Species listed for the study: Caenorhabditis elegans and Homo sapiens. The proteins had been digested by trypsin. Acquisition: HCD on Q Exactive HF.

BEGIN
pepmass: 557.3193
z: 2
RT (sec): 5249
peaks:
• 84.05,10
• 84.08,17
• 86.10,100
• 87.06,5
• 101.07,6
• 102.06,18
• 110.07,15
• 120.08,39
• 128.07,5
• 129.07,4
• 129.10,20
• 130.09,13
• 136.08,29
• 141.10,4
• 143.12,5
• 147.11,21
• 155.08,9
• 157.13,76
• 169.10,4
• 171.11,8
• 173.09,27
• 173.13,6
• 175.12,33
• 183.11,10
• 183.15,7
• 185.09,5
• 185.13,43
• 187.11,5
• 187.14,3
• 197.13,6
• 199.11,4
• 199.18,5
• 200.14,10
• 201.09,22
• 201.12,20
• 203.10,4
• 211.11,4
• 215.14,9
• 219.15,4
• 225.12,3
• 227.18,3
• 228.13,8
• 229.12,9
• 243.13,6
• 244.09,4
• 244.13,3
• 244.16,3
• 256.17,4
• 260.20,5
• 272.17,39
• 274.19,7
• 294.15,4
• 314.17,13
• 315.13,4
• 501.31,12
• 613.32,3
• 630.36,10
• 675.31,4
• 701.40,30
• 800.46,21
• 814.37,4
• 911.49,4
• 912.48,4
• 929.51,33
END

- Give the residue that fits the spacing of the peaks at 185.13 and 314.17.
  The two peaks differ by 129.04; this matches glutamate (E), residue mass 129.04.

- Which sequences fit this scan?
  AIEVAENIVR
Est. probability: 99%

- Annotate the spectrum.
  86.10 [immonium L/I] | 157.13 [a2] | 185.13 [b2] | 175.12 [y1] | 929.51 [y8] | 701.40 [y6] | 173.09 [internal AE-CO] | 201.09 [internal AE] | 800.46 [y7] | 201.12 [internal EV-CO] | 102.06 [immonium E] | 314.17 [b3] | 501.31 [y4] | 84.05 [immonium E-H2O] | 630.36 [y5] | 200.14 [internal NI-CO] | 229.12 [internal EV] | 215.14 [internal IE-CO] | 228.13 [internal NI] | 171.11 [internal VA] | 274.19 [y2] | 243.13 [internal IE] | 143.12 [internal VA-CO] | 87.06 [immonium N] | 911.49 [y8-H2O] | 315.13 [internal AEN] | 211.11 [internal EV-H2O] | 912.48 [y8-NH3] | 244.09 [internal EN] | 613.32 [b6] | 225.12 [internal IE-H2O]

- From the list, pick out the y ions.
  y1, y2, y4, y5, y6, y7 and y8.

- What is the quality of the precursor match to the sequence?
  Against the calculated m/z of 557.3168, the error is +4.6 ppm.